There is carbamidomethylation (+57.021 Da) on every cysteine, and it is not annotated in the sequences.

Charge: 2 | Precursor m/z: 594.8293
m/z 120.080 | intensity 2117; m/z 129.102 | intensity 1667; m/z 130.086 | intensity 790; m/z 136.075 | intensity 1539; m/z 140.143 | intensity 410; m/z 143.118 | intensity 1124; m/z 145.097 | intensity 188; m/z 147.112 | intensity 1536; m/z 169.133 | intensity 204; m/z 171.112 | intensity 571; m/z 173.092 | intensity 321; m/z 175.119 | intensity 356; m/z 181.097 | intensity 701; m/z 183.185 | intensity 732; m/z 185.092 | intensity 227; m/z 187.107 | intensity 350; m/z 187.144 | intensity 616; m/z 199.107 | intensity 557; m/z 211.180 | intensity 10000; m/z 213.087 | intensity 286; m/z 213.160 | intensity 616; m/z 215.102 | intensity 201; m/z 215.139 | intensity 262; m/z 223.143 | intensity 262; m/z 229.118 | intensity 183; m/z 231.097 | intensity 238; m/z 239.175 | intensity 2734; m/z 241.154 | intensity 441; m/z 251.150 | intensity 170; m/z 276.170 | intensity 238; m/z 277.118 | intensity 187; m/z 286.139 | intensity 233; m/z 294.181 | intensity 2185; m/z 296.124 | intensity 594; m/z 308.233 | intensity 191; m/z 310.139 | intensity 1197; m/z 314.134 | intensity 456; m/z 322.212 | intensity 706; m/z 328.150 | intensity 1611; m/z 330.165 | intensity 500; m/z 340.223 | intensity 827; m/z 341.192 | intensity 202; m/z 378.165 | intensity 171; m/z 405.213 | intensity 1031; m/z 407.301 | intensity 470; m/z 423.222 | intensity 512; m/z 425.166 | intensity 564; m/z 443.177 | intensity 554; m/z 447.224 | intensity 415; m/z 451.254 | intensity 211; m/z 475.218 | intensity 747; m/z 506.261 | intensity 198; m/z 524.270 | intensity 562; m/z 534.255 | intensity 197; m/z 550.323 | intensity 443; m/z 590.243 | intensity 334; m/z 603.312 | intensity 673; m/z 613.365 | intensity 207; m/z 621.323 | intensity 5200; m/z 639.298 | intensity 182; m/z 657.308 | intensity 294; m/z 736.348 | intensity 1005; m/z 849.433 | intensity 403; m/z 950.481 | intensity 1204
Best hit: [Delta:H(2)C(2)]-VLTIDPTEFK [strong, 85%]
Calculated mass: 1187.6438 Da
Precursor error: +0.2 ppm
Explained intensity: 81%
Cleavages seen: 8 of 9
From protein: Coatomer subunit alpha (COPA, P53621)
Precursor neutral mass: 1187.644 Da
Ion assignments: imm. F 120.080, y_1-18 129.102, y_1-17 130.086, y_1 147.112, internal PT-28 171.112, internal PT-18 181.097, internal DP-28 185.092, internal LT-28 187.144, internal PT 199.107, a_2 211.180, internal DP 213.087, internal LT 215.139, internal ID 229.118, internal TE 231.097, b_2 239.175, y_2-18 276.170, internal EF 277.118, y_2 294.181, internal DPT-18 296.124, internal PTE-18 310.139, internal DPT 314.134, b_3-18 322.212, internal PTE 328.150, internal TID 330.165, b_3 340.223, internal TEF 378.165, y_3-18 405.213, y_3 423.222, internal DPTE 443.177, internal PTEF 475.218, y_4-18 506.261, y_4 524.270, b_5-18 550.323, y_5-18 603.312, y_5 621.323, y_6 736.348, y_7 849.433, y_8 950.481

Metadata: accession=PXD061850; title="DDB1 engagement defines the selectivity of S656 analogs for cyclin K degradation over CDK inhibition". The biological material was derived from Homo sapiens. Proteolytic enzyme: trypsin. Instrument used: Q Exactive HF. Fragmentation used: HCD.